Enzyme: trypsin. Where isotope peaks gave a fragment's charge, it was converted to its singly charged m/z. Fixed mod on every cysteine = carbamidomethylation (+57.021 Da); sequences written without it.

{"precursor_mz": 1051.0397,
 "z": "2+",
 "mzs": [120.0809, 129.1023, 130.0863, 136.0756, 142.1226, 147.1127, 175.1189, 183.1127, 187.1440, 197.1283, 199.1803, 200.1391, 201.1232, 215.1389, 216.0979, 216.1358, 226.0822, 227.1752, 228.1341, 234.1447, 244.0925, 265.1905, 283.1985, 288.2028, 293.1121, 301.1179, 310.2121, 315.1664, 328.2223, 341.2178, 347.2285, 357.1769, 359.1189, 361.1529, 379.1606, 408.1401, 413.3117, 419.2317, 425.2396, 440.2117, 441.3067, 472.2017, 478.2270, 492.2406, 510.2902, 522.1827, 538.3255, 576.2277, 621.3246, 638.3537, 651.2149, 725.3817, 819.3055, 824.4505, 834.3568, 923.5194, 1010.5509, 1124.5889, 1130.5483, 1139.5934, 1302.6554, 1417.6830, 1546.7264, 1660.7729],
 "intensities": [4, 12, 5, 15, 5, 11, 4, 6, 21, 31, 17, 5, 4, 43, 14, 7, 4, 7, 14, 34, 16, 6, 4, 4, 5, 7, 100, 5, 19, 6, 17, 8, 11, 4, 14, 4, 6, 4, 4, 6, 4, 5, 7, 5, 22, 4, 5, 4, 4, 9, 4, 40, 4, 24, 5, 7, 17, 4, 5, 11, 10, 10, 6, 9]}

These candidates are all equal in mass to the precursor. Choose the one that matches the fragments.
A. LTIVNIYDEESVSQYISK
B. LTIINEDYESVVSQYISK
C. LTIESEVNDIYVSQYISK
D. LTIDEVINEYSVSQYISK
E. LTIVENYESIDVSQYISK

Selected: B, LTIINEDYESVVSQYISK. The matched b and y ions number 9 for A, 17 for B, 9 for C, 9 for D and 10 for E.

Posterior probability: 0.99
Peak identities:
129.1023,y1-18
130.0863,y1-17
136.0756,Y immonium
147.1127,y1
183.1127,int. IS-18
187.1440,a2
197.1283,b2-18
199.1803,int. II-28
200.1391,int. IN-28
201.1232,int. IS
215.1389,b2
216.0979,int. SQ
216.1358,y2-18
226.0822,int. NE-18
227.1752,int. II
228.1341,int. IN
234.1447,y2
244.0925,int. NE
293.1121,int. YE
310.2121,b3-18
315.1664,int. VSQ
328.2223,b3
341.2178,int. IIN
347.2285,y3
357.1769,int. INE
359.1189,int. NED
361.1529,int. SQY-18
379.1606,int. SQY
408.1401,int. EDY
413.3117,a4
441.3067,b4
472.2017,int. INED
478.2270,int. VSQY
492.2406,int. SQYI
510.2902,y4
522.1827,int. NEDY
538.3255,b5-17
621.3246,y5-17
638.3537,y5
725.3817,y6
824.4505,y7
923.5194,y8
1010.5509,y9
1139.5934,y10
1302.6554,y11
1417.6830,y12
1546.7264,y13
1660.7729,y14